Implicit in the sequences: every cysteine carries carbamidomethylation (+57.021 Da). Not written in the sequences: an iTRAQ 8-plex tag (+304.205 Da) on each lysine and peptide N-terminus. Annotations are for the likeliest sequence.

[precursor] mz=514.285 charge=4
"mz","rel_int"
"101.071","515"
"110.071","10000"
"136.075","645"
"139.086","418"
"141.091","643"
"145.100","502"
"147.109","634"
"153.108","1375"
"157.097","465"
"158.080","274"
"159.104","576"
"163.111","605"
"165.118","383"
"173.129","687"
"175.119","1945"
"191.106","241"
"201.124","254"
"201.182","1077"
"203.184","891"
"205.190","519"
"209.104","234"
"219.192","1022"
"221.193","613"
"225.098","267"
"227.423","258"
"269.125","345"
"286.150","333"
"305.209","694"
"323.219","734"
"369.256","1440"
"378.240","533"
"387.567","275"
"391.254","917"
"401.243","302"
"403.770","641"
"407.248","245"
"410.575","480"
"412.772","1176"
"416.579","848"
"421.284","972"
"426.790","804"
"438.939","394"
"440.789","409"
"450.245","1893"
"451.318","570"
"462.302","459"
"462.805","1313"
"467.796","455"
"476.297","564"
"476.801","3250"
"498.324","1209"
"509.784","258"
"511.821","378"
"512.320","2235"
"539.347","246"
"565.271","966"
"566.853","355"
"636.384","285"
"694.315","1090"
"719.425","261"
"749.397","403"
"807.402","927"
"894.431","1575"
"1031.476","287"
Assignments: y1 = 175.119; y3 = 450.245; y4 = 565.271; y5 = 694.315; y6 = 807.402; y7 = 894.431; y8 = 1031.476; b1^2 = 369.256; b2^2 = 412.772; b3^2 = 476.801; b4^2 = 512.320; b5^3 = 387.567; b6^3 = 416.579; y2-NH3 = 286.150; b2-H2O^2 = 403.770; b3-H2O^2 = 467.796; p-H2O^4 = 509.784; internal SL-CO = 173.129; internal SL = 201.124; internal AH = 209.104; internal HS = 225.098; imm. Q = 101.071; imm. H = 110.071; intact tag = 305.209
ID: KSQAHSLEDFQR
Estimated confidence: 99%
Alternatives: none
Chemical formula: C75[13C]14H144N26[15N]2O27
Explained intensity: 58%
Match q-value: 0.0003
Protein: 3-hydroxyacyl-CoA dehydrogenase type-2 (HSD17B10, A0A452F0G2)
Location: 105-116

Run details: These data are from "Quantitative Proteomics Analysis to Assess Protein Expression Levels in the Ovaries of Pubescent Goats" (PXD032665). The biological source of the sample is Capra hircus. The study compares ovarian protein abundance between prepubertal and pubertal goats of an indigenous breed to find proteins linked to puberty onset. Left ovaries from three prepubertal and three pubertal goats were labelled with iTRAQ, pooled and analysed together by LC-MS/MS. The sample: strain: Anhui white goat; material: ovary; itraq mix: prepubertal and pubertal ovaries. Peptides were generated by digestion with trypsin. Acquisition was done on Q Exactive HF.